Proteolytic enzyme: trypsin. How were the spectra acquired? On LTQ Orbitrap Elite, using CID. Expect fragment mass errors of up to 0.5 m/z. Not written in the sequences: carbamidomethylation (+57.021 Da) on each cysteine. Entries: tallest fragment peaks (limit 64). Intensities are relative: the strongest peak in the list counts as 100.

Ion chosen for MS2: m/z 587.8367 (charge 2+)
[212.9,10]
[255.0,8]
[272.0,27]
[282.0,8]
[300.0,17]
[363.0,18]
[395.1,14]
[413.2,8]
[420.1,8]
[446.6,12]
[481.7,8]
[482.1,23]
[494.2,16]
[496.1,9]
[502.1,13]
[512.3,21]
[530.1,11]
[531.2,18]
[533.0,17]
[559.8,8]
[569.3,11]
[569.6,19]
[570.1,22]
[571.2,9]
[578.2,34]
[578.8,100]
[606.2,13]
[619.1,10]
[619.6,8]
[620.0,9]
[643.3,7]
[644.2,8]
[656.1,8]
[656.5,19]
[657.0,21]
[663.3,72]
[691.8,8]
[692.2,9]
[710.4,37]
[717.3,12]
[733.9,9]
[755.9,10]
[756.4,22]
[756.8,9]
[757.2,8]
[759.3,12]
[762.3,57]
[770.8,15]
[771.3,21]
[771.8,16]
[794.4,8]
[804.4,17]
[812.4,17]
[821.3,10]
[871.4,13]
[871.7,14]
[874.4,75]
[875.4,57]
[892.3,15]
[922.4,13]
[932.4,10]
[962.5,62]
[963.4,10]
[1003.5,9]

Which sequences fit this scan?
#1 VLSIVGSVGSEK	0.99

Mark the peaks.
282.0 (b3-H2O+), 300.0 (b3+), 363.0 (y3+), 413.2 (b4+), 420.1 (y4+), 481.7 (y10++), 494.2 (b5-H2O+), 512.3 (b5+), 569.3 (b6+), 578.8 (prec-H2O++), 606.2 (y6+), 663.3 (y7+), 762.3 (y8+), 794.4 (b9-H2O+), 812.4 (b9+), 875.4 (y9+), 962.5 (y10+), 963.4 (y10+ isotope)

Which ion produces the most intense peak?
m/z 578.8 is identified as prec-H2O++, representing the whole peptide after loss of water.

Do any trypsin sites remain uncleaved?
Missed cleavages: none.

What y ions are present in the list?
y3, y4, y6, y7, y8, y9 and y10.